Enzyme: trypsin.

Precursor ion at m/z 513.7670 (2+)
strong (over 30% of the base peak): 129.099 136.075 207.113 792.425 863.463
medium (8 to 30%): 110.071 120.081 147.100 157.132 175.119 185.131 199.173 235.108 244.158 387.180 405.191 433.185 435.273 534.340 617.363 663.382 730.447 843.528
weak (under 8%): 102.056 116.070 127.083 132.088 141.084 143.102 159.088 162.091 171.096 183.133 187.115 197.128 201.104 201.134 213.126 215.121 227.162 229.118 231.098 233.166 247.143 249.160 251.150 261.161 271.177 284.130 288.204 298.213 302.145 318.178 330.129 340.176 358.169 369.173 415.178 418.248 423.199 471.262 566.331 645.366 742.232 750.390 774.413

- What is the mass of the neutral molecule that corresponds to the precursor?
  Result 1025.519 Da; calc: (m/z − 1.00728) × 2.

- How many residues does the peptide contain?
  8 residues.

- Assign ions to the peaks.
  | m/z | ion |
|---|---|
| 175.12 | y1 |
| 288.20 | y2 |
| 435.27 | y3 |
| 534.34 | y4 |
| 663.38 | y5 |
| 792.43 | y6 |
| 863.46 | y7 |
| 235.11 | b2 |
| 271.18 | y2-NH3 |
| 418.25 | y3-NH3 |
| 645.37 | y5-H2O |
| 774.41 | y6-H2O |
| 207.11 | a2 |
| 229.12 | EV internal |
| 233.17 | FL-CO internal |
| 247.14 | VF internal |
| 261.16 | FL internal |
| 330.13 | AEE internal |
| 102.06 | E immonium |
| 120.08 | F immonium |
| 136.08 | Y immonium |

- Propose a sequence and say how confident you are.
  1) YAEEVFLR 0.99

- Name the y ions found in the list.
  y1, y2, y3, y4, y5, y6 and y7.

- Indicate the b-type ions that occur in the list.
  b2.

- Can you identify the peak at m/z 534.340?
  m/z 534.340 is y4: the last 4 residues (VFLR), charge 1+.